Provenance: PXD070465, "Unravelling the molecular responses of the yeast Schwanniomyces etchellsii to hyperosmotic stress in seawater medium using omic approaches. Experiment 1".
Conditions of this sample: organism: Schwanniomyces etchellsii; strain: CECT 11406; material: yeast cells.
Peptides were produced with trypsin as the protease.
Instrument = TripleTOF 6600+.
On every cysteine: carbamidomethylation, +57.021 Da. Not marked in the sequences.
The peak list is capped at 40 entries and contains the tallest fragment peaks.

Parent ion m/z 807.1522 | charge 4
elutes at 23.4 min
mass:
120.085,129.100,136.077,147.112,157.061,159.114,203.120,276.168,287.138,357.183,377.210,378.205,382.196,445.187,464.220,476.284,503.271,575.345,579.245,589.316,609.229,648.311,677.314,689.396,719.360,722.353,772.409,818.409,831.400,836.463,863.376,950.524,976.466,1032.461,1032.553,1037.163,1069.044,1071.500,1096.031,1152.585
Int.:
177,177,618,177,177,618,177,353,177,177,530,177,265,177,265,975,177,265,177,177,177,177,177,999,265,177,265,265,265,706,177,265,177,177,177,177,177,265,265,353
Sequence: VSPNGEHIAVADSAGKYTLYDSNFNVVTTR
ID confidence: 0.90
Could also be: none
Elemental formula: C141H217N39O48
Calculated monoisotopic mass: 3224.5738 Da
Intensity explained: 52%
Bond coverage: 8 of 29
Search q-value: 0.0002
Residues whose order the peaks leave open: V1-Y20, D21-S22, T29-R30
Fragment annotation: y2+ = 276.168, y3+ = 377.210, y4+ = 476.284, y5+ = 575.345, y6+ = 689.396, y7+ = 836.463, y8+ = 950.524, y10+ = 1152.585, a2+ = 159.114, internal-YTL = 378.205, internal-PNGEHI = 648.311, immonium Y = 136.077